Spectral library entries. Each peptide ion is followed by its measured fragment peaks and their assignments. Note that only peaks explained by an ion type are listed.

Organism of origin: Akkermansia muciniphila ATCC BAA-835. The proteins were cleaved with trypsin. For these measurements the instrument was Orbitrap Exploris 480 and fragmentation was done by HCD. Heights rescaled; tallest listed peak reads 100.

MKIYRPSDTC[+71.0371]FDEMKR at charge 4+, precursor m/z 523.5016
102.0546 9 imm. E
104.0529 76 imm. M
120.0808 89 imm. F
136.0756 12 imm. Y
175.1190 39 y1
217.6310 7 y3 2+
243.1145 7 b2-NH3
260.1429 24 b2
263.1026 6 internal FD
273.1434 37 y4-H2O 2+
282.1518 8 y4 2+
303.2136 18 y2
339.6662 12 y5 2+
373.2270 14 b3
413.1989 18 y6 2+
433.2566 13 internal IYR
434.2557 39 y3
500.2253 17 y7 2+
546.2695 7 y4-NH3
546.7792 13 b9 2+
550.7443 15 y8 2+
563.2968 57 y4
573.5941 32 y13 3+
611.2875 100 y14 3+
633.8043 10 b10 2+
653.9862 38 y15 3+
678.3242 99 y5
700.3036 9 y11 2+
778.3527 9 y12 2+
807.3787 9 y6-H2O
825.3931 68 y6
851.3760 8 y13-NH3 2+
859.8863 55 y13 2+
916.4291 28 y14 2+
999.4410 17 y7
Est. probability: 0.90

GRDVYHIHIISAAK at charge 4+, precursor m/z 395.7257
110.0712 8 imm. H
112.0871 1 imm. R-NH3
129.1023 11 y1-H2O
130.0860 5 y1-NH3
136.0757 4 imm. Y
147.1127 9 y1
201.1244 1 y2-NH3
329.1550 3 b3
376.2180 4 y4
428.2253 2 b4
489.3066 2 y5
489.7504 6 b8 2+
546.2881 100 b9 2+
673.3622 2 b12-NH3 2+
728.3427 2 b6
841.4241 4 b7
Est. probability: 0.99

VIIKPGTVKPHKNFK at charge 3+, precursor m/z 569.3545
110.0713 6 imm. H
129.1022 100 y1-H2O
130.0868 4 y1-NH3
147.1129 7 y1
155.0815 3 internal PG
185.1648 52 a2
213.1598 33 b2
226.1554 2 internal KP
235.1180 4 internal PH
238.1181 4 internal PGT-H2O
242.1860 16 internal IK
256.1284 5 internal PGT
294.1815 4 y2
326.2459 3 b3
337.1892 7 y5 2+
355.1979 8 internal PGTV
363.2160 3 internal KPH
385.7191 13 y6 2+
408.2237 8 y3
449.7704 2 y7 2+
460.9445 4 y12 3+
483.2931 16 internal PGTVK
536.3219 10 y4
540.8211 2 y9-H2O 2+
549.8305 2 y9 2+
563.3466 4 prec-H2O 3+
578.3383 5 y10 2+
617.8569 18 y11-H2O 2+
618.3546 20 y11-NH3 2+
624.3276 4 internal PHKNF
626.8618 99 y11 2+
673.3818 7 y5
681.9033 4 y12-H2O 2+
682.4052 6 y12-NH3 2+
690.9100 23 y12 2+
709.4630 2 b7
738.4500 3 y13-H2O 2+
738.9459 4 y13-NH3 2+
747.4504 22 y13 2+
753.4158 3 y6-NH3
770.4320 39 y6
803.9964 3 y14 2+
804.4936 3 y14 2+ isotope
808.5318 4 b8
898.5275 7 y7
936.6343 3 b9
997.6005 2 y8
1155.6621 3 y10
1252.7153 14 y11
Est. probability: 0.99